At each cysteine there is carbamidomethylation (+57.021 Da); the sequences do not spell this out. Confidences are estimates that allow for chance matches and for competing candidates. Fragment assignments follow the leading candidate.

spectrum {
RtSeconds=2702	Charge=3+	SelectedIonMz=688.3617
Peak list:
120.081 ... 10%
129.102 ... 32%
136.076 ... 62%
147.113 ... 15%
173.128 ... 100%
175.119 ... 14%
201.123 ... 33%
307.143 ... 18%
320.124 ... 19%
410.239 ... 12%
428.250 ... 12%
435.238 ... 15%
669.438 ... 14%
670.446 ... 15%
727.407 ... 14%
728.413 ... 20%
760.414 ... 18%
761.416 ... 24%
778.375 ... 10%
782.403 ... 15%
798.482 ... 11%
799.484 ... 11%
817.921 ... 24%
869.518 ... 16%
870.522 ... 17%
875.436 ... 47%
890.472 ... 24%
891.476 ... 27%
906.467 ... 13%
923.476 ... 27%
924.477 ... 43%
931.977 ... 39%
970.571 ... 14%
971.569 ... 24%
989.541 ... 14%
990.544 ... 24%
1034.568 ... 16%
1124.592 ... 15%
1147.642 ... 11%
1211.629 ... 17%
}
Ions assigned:
y1 +K	147.113
y2 +C	307.143
y3 +K	435.238
y6 +DLD	778.375
y7 +K	906.467
y8 +K	1034.568
y9 +I	1147.642
y13++	782.403
y14++ +A	817.921
y15++ +D	875.436
y16++ +L	931.977
b2 +SL	201.123
y1-H2O	129.102
a2	173.128
Interpretation: SLLDASEEAIKKDLDKCK (prob. 99%)
Mods: only the fixed ones; Monoisotopic mass: 2062.0616 Da; Source protein: Vinculin (VCL, P18206); Neutral mass: 2062.063 Da; Residues the ladder does not order: S1-L2, S6-A9, D13-D15

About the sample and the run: Species of origin: Homo sapiens. Sample conditions: clinical group: histologically normal; time: fetal; material: testis; extract: basic reversed-phase peptide fractionation; method: basic reversed-phase fractionation, LTQ Orbitrap Elite; fraction: 22. Proteolytic enzyme: trypsin. Dissociation method: HCD.